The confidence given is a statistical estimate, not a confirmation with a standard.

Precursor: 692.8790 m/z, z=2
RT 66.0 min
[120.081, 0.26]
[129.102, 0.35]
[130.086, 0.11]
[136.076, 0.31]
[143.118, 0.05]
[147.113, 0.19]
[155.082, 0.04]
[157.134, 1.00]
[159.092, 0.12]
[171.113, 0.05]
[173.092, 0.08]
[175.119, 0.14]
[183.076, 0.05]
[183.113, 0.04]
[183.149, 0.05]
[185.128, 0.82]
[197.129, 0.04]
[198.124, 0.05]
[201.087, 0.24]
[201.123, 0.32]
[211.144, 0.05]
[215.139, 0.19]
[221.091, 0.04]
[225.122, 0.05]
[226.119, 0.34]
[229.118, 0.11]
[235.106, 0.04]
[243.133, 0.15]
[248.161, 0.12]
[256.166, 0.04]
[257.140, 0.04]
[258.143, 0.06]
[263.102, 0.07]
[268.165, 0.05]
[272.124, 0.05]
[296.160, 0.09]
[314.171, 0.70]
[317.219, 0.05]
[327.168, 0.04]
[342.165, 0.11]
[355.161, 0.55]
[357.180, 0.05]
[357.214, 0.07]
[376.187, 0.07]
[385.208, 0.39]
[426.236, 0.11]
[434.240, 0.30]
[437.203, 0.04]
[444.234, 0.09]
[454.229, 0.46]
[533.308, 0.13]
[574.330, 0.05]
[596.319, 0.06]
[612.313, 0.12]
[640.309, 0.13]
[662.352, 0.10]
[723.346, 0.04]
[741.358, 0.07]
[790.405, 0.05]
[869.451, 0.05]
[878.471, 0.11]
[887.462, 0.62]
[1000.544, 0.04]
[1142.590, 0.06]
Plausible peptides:
  AIEAIPQEVWTK (prob. 99%)
Molecular formula: C64H101N15O19; Theoretical neutral mass: 1383.7398 Da; Precursor error: +2.6 ppm; Bond coverage: 10 of 11; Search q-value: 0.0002; Neutral mass: 1383.743 Da; Order not fixed by the main ion series: A1-I2
Marked peaks: 129.102 y1-H2O, 130.086 y1-NH3, 147.113 y1, 157.134 a2, 159.092 immonium W, 173.092 internal-EA-CO, 183.076 internal-EA-H2O, 183.149 internal-IP-CO, 185.128 b2, 198.124 internal-PQ-CO, 201.087 internal-EA, 201.123 internal-EV-CO, 211.144 internal-IP, 215.139 internal-IE-CO, 225.122 internal-IE-H2O, 226.119 internal-PQ, 229.118 internal-EV, 243.133 internal-IE, 248.161 y2, 296.160 b3-H2O, 314.171 b3, 355.161 internal-PQE, 357.180 internal-QEV, 357.214 a4, 385.208 b4, 434.240 y3, 444.234 y7²⁺, 454.229 internal-PQEV, 533.308 y4, 640.309 internal-PQEVW, 662.352 y5, 741.358 internal-PQEVWT, 790.405 y6, 869.451 y7-H2O, 887.462 y7, 1000.544 y8

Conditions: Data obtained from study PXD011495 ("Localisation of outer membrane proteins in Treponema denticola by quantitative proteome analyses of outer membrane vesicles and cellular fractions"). The biological material was derived from Treponema denticola ATCC 35405. The sample: strain: ATCC 35405. Digestion enzyme: trypsin. MS instrument: Q Exactive.